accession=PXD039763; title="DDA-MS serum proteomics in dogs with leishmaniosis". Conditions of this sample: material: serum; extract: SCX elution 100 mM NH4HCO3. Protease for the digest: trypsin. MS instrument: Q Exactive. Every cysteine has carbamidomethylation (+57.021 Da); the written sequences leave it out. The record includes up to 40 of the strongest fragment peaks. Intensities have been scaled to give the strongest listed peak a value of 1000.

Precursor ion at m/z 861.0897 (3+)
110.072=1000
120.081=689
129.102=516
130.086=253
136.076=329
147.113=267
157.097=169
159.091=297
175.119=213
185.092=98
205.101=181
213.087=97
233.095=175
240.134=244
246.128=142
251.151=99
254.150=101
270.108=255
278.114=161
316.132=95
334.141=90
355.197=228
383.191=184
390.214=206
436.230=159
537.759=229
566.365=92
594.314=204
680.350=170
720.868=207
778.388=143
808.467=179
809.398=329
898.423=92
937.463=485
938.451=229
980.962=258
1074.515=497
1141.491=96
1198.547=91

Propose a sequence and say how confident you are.
[-17.0265]-QKPDGIFQEDGPVIHQEMIGGFR (prob. 99%)

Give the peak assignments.
H immonium at 110.072; F immonium at 120.081; y9 at 1074.515; y8 at 937.463; y7 at 809.398; int. PDG at 270.108; b2 at 240.134; y9++ at 537.759; y1 at 175.119; y13++ at 720.868; int. PDGI at 383.191; y6 at 680.350; y4 at 436.230; y14++ at 778.388; int. GPV at 254.150; int. IH at 251.151; int. PD-CO at 185.092; int. PD at 213.087; y16-NH3++ at 898.423; b11 at 1198.547